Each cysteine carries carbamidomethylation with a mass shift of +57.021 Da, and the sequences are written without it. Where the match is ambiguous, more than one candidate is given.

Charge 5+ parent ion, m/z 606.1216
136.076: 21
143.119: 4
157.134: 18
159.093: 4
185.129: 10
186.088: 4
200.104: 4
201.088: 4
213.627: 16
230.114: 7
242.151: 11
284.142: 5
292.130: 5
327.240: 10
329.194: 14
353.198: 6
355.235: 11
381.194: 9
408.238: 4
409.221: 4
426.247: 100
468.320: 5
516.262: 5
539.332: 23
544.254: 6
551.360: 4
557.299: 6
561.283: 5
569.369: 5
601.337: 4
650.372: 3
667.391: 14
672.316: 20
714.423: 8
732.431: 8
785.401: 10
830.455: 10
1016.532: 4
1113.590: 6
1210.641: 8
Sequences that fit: {"ALGILTYLGQSAAEAQTQPPWYQLPPGR": 0.99}
PTMs: none
Elemental formula: C139H212N36O40
Error: +1.8 ppm
Matched intensity: 94%
Bonds covered: 14 of 27
Precursor neutral mass: 3025.572 Da
Order not fixed by the main ion series: A1-L2, L8-Q18, P26-R28
Interpreted peaks:
m/z 426.247: y4
m/z 539.332: y5
m/z 136.076: imm Y
m/z 672.316: internal-PPWYQ
m/z 157.134: a2
m/z 213.627: y4^2
m/z 329.194: y3
m/z 667.391: y6
m/z 355.235: b4
m/z 242.151: b3
m/z 185.129: b2
m/z 830.455: y7
m/z 327.240: a4
m/z 785.401: internal-PPWYQL
m/z 381.194: internal-PPW
m/z 732.431: b7
m/z 714.423: b7-18
m/z 1210.641: y10
m/z 230.114: internal-QT
m/z 544.254: internal-PPWY
m/z 1113.590: y9
m/z 557.299: y9^2
m/z 292.130: internal-YQ
m/z 569.369: b6
m/z 284.142: internal-PW
m/z 468.320: b5
m/z 159.093: imm W
m/z 551.360: b6-18
m/z 409.221: y4-17
m/z 1016.532: y8
m/z 201.088: internal-AE
m/z 408.238: y4-18
m/z 186.088: internal-GQ
m/z 200.104: internal-AQ

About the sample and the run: Sample: Homo sapiens. Proteins were proteolysed with trypsin. Fragmentation was carried out by HCD.